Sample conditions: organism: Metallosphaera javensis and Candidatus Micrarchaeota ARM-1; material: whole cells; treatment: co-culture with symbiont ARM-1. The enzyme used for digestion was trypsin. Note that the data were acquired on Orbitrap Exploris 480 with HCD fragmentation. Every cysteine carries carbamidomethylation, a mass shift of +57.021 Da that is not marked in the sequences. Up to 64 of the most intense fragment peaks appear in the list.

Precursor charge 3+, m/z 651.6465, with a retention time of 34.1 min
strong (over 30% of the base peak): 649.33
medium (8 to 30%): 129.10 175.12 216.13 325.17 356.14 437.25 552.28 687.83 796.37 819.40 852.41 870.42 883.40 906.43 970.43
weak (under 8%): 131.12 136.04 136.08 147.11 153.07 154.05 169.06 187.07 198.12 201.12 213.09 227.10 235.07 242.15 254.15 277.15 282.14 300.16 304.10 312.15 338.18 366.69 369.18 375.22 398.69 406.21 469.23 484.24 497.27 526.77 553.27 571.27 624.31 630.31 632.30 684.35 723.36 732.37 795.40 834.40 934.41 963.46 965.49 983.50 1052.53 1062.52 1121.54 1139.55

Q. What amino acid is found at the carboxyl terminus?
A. It is arginine (R).

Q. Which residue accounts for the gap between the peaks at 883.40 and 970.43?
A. Delta = 87.03; match: serine (S) (residue mass 87.03).

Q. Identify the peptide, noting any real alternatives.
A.
* EGISKPEEISSM(+15.99)PDVYR [0.99]

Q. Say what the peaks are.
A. 136.08 is imm(Y), 169.06 is b2-H2O, 175.12 is y1, 187.07 is b2, 198.12 is internal-SK-H2O, 201.12 is internal-IS, 213.09 is internal-PD, 216.13 is internal-SK, 227.10 is internal-PE, 235.07 is internal-SM(+15.99), 282.14 is b3-H2O, 300.16 is b3, 312.15 is internal-PDV, 325.17 is y5^2+, 338.18 is y2, 356.14 is internal-PEE, 366.69 is y6-CH4SO^2+, 369.18 is b4-H2O, 398.69 is y6^2+, 437.25 is y3, 469.23 is internal-PEEI, 484.24 is internal-KPEE, 497.27 is b5-H2O, 526.77 is b10-H2O^2+, 552.28 is y4, 630.31 is parent-CH4SO^3+, 632.30 is y5-NH3, 649.33 is y5, 723.36 is b7-H2O, 732.37 is y6-CH4SO, 796.37 is y6, 819.40 is y7-CH4SO, 852.41 is b8-H2O, 870.42 is b8, 883.40 is y7, 906.43 is y8-CH4SO, 965.49 is b9-H2O, 970.43 is y8, 983.50 is b9, 1052.53 is b10-H2O, 1139.55 is b11-H2O

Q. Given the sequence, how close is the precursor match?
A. Theoretical m/z 651.6472; mass error -1.0 ppm.

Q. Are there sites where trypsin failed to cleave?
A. It has none.